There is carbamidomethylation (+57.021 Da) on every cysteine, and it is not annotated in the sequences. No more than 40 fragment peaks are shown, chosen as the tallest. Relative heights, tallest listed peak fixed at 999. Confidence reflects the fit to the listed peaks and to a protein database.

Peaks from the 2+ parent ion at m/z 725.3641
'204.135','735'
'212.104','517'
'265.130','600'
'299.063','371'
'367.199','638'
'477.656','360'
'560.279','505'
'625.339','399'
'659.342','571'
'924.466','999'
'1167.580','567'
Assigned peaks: 204.135 y2 +GK, 367.199 y3 +Y, 924.466 y8, 1167.580 y10 +DK, 212.104 b2 +NP, 625.339 b6, 659.342 y12-H2O^2, 265.130 b3-H2O
Peptide candidates:
1) NPADKVLESEYGK, probability 0.99
PTMs: none
Monoisotopic mass: 1448.7147 Da
Error: -0.7 ppm
Matched intensity: 80%
Bonds covered: 6 of 12
From protein: Photosystem II extrinsic protein U (psbU, P74765)
Stretches of unproven order: N1-P2, D4-K5, L7-E10, G12-K13

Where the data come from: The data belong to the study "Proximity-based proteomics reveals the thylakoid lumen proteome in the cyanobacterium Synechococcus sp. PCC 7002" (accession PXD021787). Species listed for the study: Synechococcus sp. and Picosynechococcus sp. PCC 7002. The sample: strain: PCC 7002; material: cells; medium: A+ medium, 37 °C, continuous light; treatment: biotin-phenol 2.5 mM 30 min then H2O2 10 mM 1 min (APEX2 labelling); extract: streptavidin enrichment of biotinylated proteins, on-bead trypsin digest. enzyme=trypsin. Acquisition was done on Q Exactive HF-X. These are deconvoluted peaks, so an ion of higher charge, the precursor included, can appear at its 1+ m/z.